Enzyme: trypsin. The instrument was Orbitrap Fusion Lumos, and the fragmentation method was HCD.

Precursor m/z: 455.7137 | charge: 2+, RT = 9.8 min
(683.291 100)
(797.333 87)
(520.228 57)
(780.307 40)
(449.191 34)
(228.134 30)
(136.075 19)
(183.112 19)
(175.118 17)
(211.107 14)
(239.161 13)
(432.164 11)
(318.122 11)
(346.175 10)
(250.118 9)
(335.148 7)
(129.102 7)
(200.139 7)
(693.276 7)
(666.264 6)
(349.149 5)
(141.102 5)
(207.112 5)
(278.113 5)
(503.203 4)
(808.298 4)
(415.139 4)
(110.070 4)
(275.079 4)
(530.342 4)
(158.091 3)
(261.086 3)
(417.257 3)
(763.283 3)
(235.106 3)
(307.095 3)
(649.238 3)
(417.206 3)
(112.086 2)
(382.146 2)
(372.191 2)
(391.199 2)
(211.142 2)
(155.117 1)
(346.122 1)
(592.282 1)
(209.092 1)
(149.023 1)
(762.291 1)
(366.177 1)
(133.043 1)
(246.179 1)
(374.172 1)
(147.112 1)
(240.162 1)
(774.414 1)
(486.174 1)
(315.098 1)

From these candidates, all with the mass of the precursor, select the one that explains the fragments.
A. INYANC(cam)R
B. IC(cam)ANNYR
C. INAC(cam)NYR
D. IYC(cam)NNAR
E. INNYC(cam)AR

(A)
Count the b and y ions that match: 8 for A, 2 for B, 4 for C, 2 for D and 4 for E.

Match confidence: 0.99
What each peak is: {"112.086": "immonium R-NH3", "133.043": "immonium C(cam)", "136.075": "immonium Y", "158.091": "y1-NH3", "175.118": "y1", "200.139": "a2", "207.112": "int. YA-CO", "211.107": "b2-NH3", "228.134": "b2", "235.106": "int. YA", "250.118": "int. NY-CO", "275.079": "int. NC(cam)", "278.113": "int. NY", "318.122": "y2-NH3", "335.148": "y2", "349.149": "int. NYA", "374.172": "b3-NH3", "391.199": "b3", "432.164": "y3-NH3", "449.191": "y3", "503.203": "y4-NH3", "520.228": "y4", "666.264": "y5-NH3", "683.291": "y5", "780.307": "y6-NH3", "797.333": "y6"}